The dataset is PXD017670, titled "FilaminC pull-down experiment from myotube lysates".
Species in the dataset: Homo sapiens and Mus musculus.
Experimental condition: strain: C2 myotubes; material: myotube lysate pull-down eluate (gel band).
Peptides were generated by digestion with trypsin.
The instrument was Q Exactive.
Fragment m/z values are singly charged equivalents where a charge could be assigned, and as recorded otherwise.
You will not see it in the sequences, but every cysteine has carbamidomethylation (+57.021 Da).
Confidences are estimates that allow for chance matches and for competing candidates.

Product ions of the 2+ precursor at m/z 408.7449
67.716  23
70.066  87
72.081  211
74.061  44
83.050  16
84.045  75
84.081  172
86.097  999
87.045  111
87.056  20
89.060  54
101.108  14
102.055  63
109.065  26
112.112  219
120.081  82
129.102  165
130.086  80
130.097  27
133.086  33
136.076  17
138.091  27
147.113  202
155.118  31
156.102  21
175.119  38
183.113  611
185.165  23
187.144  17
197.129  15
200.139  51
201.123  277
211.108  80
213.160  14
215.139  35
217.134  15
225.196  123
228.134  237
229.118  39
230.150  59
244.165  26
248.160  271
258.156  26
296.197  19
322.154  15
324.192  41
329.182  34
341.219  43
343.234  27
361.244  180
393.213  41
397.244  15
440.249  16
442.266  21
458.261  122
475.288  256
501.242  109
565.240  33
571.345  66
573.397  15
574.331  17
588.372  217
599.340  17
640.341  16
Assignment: EVINITK
Probability correct: 50%
Other candidates: EVLNLTK [50%]
The I/L forms fit the peaks equally well.
Observed mass: 815.475 Da
Peaks accounted for for the first candidate:
67.716  23 = unknown
70.066  87 = unknown
72.081  211 = imm. V
74.061  44 = imm. T
83.050  16 = unknown
84.045  75 = imm. E-H2O
84.081  172 = imm. K-NH3
86.097  999 = imm. L/I
87.045  111 = unknown
87.056  20 = imm. N
89.060  54 = unknown
101.108  14 = imm. K
102.055  63 = a(1)
109.065  26 = unknown
112.112  219 = unknown
120.081  82 = unknown
129.102  165 = y(1)-H2O
130.086  80 = y(1)-NH3
130.097  27 = unknown
133.086  33 = unknown
136.076  17 = unknown
138.091  27 = unknown
147.113  202 = y(1)
155.118  31 = unknown
156.102  21 = unknown
175.119  38 = unknown
183.113  611 = unknown
185.165  23 = internal VI-CO
187.144  17 = internal IT-CO
197.129  15 = internal IT-H2O
200.139  51 = internal IN-CO
201.123  277 = a(2)
211.108  80 = b(2)-H2O
213.160  14 = internal VI
215.139  35 = internal IT
217.134  15 = unknown
225.196  123 = unknown
228.134  237 = internal IN
229.118  39 = b(2)
230.150  59 = y(2)-H2O
244.165  26 = unknown
248.160  271 = y(2)
258.156  26 = unknown
296.197  19 = unknown
322.154  15 = unknown
324.192  41 = b(3)-H2O
329.182  34 = internal NIT
341.219  43 = internal INI
343.234  27 = y(3)-H2O
361.244  180 = y(3)
393.213  41 = unknown
397.244  15 = unknown
440.249  16 = unknown
442.266  21 = internal INIT
458.261  122 = y(4)-NH3
475.288  256 = y(4)
501.242  109 = unknown
565.240  33 = unknown
571.345  66 = y(5)-NH3
573.397  15 = unknown
574.331  17 = unknown
588.372  217 = y(5)
599.340  17 = unknown
640.341  16 = unknown